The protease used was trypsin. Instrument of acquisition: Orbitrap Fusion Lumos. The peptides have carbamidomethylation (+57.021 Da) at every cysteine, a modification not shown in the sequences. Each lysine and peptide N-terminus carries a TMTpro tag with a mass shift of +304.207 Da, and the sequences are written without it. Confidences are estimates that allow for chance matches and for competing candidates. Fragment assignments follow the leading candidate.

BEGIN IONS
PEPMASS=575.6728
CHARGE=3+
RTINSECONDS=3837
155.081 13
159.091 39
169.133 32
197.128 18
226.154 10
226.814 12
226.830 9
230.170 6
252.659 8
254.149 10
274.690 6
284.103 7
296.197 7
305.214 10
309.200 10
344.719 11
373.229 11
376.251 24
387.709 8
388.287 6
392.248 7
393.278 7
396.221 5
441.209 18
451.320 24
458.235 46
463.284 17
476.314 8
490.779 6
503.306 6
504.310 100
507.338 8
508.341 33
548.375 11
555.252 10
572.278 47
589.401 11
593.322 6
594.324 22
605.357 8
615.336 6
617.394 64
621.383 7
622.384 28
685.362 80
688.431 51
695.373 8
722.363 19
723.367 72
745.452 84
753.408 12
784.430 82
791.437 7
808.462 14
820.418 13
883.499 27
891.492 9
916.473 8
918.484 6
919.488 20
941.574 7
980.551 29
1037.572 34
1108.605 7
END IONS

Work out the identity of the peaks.
458.235 y(4); 572.278 y(5) +N; 685.362 y(6) +L; 784.430 y(7) +V; 883.499 y(8) +V; 980.551 y(9) +P; 490.779 y(9)++; 1037.572 y(10) +G; 1108.605 y(11) +A; 376.251 b(1) +A; 504.310 b(2) +Q; 617.394 b(3) +L; 688.431 b(4) +A; 745.452 b(5) +G; 941.574 b(7) +PV; 441.209 y(4)-NH3; 555.252 y(5)-NH3; 476.314 a(2); 589.401 a(3); 155.081 int. GP; 169.133 int. PV-CO; 197.128 int. PV; 254.149 int. GPV; 296.197 int. PVV; 305.214 intact tag

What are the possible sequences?
AQLAGPVVLNPGER - high, 99%